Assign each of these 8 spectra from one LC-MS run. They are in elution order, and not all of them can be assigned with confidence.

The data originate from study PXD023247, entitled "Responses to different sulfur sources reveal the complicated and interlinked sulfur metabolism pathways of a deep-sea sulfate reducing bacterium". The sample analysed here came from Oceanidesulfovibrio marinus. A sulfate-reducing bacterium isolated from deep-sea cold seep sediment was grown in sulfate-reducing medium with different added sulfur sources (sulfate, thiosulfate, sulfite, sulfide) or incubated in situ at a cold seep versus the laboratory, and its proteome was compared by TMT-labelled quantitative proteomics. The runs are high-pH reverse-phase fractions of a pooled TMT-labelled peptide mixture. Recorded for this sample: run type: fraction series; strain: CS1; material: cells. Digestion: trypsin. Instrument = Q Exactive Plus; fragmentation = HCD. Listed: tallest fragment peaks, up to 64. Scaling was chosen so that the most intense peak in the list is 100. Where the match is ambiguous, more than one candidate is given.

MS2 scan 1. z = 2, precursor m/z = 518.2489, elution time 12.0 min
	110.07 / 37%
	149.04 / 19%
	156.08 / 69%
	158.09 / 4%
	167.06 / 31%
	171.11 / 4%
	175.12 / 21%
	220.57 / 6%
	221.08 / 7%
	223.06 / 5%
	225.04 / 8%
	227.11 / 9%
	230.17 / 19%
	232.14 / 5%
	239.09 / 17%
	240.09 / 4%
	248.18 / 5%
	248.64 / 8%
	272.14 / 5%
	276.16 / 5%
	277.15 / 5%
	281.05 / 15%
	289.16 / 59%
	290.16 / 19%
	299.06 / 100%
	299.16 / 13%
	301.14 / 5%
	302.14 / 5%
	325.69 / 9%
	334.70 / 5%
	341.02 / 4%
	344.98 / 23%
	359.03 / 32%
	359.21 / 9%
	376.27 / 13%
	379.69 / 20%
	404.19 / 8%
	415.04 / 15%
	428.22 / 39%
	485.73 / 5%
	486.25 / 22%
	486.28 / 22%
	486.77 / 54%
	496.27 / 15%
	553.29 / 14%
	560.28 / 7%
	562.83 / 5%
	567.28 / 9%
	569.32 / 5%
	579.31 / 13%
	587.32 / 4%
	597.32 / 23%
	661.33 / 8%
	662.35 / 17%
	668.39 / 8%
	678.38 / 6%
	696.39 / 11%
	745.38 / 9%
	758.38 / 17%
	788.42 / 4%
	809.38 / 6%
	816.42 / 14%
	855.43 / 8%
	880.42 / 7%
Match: [+229.1629]-FGGGNM[+15.9949]AH (very low, 35%)
Marked peaks: 110.07 -> H immonium | 156.08 -> y1 | 227.11 -> y2 | 230.17 -> tag ion | 486.25 -> p-CH4SO++ | 662.35 -> b5 | 745.38 -> b6-CH4SO | 809.38 -> b6 | 816.42 -> b7-CH4SO | 880.42 -> b7

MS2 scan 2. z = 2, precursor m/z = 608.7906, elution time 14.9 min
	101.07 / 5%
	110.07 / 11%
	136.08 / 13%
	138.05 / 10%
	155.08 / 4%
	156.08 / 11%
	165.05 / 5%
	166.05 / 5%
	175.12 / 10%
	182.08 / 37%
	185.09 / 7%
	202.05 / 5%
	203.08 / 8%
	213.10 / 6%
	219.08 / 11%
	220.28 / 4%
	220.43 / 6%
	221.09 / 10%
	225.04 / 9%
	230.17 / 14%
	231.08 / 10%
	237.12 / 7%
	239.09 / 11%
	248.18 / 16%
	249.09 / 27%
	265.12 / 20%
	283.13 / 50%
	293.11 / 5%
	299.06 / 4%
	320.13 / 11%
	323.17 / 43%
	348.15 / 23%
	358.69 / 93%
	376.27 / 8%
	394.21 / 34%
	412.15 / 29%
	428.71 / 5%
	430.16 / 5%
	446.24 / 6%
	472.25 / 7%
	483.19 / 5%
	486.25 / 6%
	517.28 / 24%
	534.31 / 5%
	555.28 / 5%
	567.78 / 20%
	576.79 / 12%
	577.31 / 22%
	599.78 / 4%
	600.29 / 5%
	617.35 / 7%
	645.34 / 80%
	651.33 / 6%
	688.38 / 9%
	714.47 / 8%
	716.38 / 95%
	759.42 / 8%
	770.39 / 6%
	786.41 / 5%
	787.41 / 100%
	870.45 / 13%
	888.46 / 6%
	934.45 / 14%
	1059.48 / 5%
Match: [+229.1629]-ESAQAAM[+15.9949]TY (high, 99%)
Chemical formula: C48[13C]4H82N11[15N]O19S
Monoisotopic mass: 1215.5644 Da
Marked peaks: 101.07 -> Q immonium | 136.08 -> Y immonium | 182.08 -> y1 | 219.08 -> internal AM[+15.9949] | 221.09 -> internal M[+15.9949]T-CO | 230.17 -> tag ion | 231.08 -> internal M[+15.9949]T-H2O | 249.09 -> internal M[+15.9949]T | 265.12 -> y2-H2O | 283.13 -> y2 | 320.13 -> internal AM[+15.9949]T | 412.15 -> y3-H2O | 430.16 -> y3 | 446.24 -> b2 | 483.19 -> y4-H2O | 517.28 -> b3 | 576.79 -> p-CH4SO++ | 599.78 -> p-H2O++ | 617.35 -> a4 | 645.34 -> b4 | 688.38 -> a5 | 716.38 -> b5 | 759.42 -> a6 | 770.39 -> b6-NH3 | 787.41 -> b6 | 870.45 -> b7-CH4SO | 934.45 -> b7

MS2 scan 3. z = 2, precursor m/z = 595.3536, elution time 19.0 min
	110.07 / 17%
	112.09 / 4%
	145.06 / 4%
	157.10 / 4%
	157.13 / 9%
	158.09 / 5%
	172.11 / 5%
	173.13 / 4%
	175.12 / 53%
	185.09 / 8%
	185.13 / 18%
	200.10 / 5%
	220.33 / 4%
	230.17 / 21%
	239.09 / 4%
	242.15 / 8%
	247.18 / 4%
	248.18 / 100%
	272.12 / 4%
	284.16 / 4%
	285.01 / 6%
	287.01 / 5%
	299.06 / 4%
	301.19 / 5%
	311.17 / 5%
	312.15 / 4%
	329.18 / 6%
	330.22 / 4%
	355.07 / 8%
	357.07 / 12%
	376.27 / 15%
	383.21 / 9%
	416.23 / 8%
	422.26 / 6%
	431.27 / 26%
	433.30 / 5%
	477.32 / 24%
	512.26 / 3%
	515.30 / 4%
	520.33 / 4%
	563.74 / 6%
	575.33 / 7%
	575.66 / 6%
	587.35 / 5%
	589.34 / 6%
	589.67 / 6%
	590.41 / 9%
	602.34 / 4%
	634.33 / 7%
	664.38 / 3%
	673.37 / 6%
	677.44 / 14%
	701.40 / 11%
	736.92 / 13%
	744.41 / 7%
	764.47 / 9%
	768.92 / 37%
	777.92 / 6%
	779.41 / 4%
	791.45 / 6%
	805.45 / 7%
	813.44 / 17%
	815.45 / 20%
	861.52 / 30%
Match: LAGSPSSLTK[+229.1629] (high, 99%)
Chemical formula: C49[13C]4H93N12[15N]O17
Monoisotopic mass: 1188.6917 Da
Marked peaks: 157.13 -> a2 | 185.13 -> b2 | 230.17 -> tag ion | 242.15 -> b3 | 272.12 -> internal SPS | 301.19 -> a4 | 311.17 -> b4-H2O | 329.18 -> b4 | 376.27 -> y1 | 422.26 -> y6-H2O++ | 431.27 -> y6++ | 477.32 -> y2 | 590.41 -> y3 | 677.44 -> y4 | 764.47 -> y5 | 861.52 -> y6

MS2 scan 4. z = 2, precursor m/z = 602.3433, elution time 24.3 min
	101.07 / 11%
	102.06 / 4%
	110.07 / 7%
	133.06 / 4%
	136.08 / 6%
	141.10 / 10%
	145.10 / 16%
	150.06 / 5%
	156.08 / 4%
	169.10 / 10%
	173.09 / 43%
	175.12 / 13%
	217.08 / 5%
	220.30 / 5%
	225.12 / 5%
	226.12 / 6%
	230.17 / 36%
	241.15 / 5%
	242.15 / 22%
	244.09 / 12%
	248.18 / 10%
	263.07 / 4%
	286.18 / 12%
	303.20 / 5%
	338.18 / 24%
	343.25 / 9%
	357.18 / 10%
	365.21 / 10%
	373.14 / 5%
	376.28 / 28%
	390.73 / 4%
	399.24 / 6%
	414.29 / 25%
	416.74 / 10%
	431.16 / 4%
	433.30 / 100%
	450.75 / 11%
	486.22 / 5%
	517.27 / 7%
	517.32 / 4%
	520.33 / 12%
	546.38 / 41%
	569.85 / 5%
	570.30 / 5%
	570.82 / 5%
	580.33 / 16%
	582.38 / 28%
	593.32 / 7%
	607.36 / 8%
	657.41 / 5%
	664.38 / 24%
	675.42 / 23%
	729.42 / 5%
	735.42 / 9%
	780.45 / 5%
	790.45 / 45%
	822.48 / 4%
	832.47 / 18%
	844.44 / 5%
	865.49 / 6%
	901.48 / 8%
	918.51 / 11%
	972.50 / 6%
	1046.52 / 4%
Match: TALQDELGK[+229.1629] (high, 99%)
Chemical formula: C49[13C]4H91N12[15N]O18
Monoisotopic mass: 1202.6710 Da
Marked peaks: 101.07 -> Q immonium | 102.06 -> E immonium | 145.10 -> a2 | 173.09 -> b2 | 230.17 -> tag ion | 242.15 -> internal LQ | 244.09 -> internal QD | 286.18 -> b3 | 357.18 -> internal LQD | 373.14 -> internal QDE | 376.28 -> y1 | 433.30 -> y2 | 450.75 -> y6-H2O++ | 486.22 -> internal LQDE | 546.38 -> y3 | 657.41 -> y4-H2O | 675.42 -> y4 | 790.45 -> y5 | 901.48 -> y6-NH3 | 918.51 -> y6

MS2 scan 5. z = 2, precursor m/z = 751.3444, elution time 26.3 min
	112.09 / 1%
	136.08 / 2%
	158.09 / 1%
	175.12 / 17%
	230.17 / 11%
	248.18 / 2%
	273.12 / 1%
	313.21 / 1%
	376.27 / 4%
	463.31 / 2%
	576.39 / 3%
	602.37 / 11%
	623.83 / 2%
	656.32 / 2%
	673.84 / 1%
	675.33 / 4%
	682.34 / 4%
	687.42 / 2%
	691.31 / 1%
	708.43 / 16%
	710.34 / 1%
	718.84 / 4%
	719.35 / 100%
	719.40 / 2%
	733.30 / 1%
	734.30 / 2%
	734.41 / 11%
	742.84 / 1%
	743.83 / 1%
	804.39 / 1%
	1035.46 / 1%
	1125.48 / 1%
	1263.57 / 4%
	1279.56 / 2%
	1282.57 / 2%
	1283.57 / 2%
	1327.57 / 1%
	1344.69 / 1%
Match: [+229.1629]-M[+15.9949]MSC[+57.0215]IC[+57.0215]AIDR (low, 55%)
Marked peaks: 112.09 -> R-NH3 immonium | 158.09 -> y1-NH3 | 175.12 -> y1 | 230.17 -> tag ion | 273.12 -> y2-NH3 | 691.31 -> b4-CH4SO | 719.35 -> p-CH4SO++ | 742.84 -> p-NH3++ | 804.39 -> b5-CH4SO | 1035.46 -> b7-CH4SO | 1125.48 -> y9 | 1263.57 -> b9-CH4SO | 1327.57 -> b9

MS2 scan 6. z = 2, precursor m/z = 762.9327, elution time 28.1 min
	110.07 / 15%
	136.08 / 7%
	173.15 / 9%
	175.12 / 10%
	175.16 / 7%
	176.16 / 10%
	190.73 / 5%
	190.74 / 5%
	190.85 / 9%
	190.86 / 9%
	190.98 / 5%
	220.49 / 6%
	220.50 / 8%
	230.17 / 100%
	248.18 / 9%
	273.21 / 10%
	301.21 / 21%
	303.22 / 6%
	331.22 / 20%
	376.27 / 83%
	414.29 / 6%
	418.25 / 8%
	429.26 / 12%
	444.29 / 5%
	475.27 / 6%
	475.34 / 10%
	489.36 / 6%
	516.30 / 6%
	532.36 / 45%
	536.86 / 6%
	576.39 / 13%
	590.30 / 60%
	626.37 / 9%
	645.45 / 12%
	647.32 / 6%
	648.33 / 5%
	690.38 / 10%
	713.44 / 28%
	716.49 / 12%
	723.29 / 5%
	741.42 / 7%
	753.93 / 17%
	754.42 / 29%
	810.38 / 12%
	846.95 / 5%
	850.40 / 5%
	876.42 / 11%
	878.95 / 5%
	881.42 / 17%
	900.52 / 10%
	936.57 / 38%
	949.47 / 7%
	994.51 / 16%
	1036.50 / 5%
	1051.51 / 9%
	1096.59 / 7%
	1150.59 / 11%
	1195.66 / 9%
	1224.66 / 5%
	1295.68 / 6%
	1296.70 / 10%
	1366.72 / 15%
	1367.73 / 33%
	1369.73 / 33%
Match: [+229.1629]-AQSMDSVSIK[+229.1629] isolated at M+1 (high, 99%)
Chemical formula: C59[13C]8H116N14[15N]2O21S
Monoisotopic mass: 1522.8431 Da
Marked peaks: 230.17 -> tag ion | 273.21 -> a1 | 301.21 -> b1 | 376.27 -> y1 | 429.26 -> b2 | 489.36 -> y2 | 516.30 -> b3 | 576.39 -> y3

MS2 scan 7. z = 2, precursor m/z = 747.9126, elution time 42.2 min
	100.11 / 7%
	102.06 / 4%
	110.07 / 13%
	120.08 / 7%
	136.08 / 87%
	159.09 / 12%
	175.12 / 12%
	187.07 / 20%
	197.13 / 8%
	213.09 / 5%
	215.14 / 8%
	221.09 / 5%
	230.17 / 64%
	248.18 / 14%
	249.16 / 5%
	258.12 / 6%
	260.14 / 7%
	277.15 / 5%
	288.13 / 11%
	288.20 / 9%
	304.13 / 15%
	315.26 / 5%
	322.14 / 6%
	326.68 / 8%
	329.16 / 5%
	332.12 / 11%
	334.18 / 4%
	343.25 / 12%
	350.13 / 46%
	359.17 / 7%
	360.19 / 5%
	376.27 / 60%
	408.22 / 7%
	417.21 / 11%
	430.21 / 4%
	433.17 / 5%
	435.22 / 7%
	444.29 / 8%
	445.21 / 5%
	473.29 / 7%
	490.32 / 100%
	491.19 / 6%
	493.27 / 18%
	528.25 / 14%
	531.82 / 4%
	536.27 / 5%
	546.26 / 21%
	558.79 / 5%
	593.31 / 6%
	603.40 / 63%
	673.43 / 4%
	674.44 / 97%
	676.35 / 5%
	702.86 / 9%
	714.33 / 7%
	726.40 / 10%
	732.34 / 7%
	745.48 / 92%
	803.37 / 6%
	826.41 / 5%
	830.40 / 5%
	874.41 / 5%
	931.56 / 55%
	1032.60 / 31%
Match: EGYLTWAAINK[+229.1629] (high, 99%)
Chemical formula: C67[13C]4H108N15[15N]O19
Monoisotopic mass: 1493.8081 Da
Marked peaks: 102.06 -> a1 | 136.08 -> Y immonium | 159.09 -> W immonium | 187.07 -> b2 | 197.13 -> internal LT-H2O | 215.14 -> internal LT | 221.09 -> internal GY | 230.17 -> tag ion | 249.16 -> internal YL-CO | 258.12 -> internal WA | 260.14 -> internal TW-CO | 277.15 -> internal YL | 288.13 -> internal TW | 322.14 -> a3 | 329.16 -> internal WAA | 332.12 -> b3-H2O | 334.18 -> internal GYL | 350.13 -> b3 | 359.17 -> internal TWA | 376.27 -> y1 | 430.21 -> internal TWAA | 435.22 -> internal GYLT | 445.21 -> b4-H2O | 473.29 -> y2-NH3 | 490.32 -> y2 | 546.26 -> b5-H2O | 603.40 -> y3 | 674.44 -> y4 | 732.34 -> b6-H2O | 745.48 -> y5 | 803.37 -> b7-H2O | 874.41 -> b8-H2O | 931.56 -> y6 | 1032.60 -> y7

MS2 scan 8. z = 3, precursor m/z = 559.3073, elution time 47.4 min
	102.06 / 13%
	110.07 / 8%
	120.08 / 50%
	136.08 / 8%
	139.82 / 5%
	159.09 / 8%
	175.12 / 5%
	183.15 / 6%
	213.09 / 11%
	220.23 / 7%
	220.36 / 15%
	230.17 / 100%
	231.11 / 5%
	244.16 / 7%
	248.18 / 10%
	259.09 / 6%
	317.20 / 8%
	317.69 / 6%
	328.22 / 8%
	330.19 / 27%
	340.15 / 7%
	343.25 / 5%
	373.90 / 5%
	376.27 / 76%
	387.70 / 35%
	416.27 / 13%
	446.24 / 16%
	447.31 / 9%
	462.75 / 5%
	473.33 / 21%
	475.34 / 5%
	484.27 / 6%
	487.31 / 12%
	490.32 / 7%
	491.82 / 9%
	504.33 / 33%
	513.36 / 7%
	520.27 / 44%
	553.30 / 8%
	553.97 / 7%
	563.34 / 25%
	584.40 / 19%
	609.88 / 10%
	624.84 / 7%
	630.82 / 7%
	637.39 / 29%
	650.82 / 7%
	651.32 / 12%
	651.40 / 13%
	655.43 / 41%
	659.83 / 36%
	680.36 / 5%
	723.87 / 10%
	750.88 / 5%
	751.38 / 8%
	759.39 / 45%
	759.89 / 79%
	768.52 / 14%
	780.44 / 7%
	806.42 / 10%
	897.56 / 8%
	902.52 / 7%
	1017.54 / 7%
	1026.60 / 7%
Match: [+229.1629]-SVFPIEDFNK[+229.1629] with a sodium ion in place of a proton (+21.982 Da) (unlocalised) (fairly high, 90%)
Marked peaks: 102.06 -> E immonium | 120.08 -> F immonium | 230.17 -> tag ion | 317.20 -> b1 | 376.27 -> y1 | 387.70 -> y4++ | 416.27 -> b2 | 490.32 -> y2 | 553.30 -> p-H2O+++ | 563.34 -> b3 | 630.82 -> y8++ | 637.39 -> y3 | 680.36 -> y9++ | 902.52 -> b6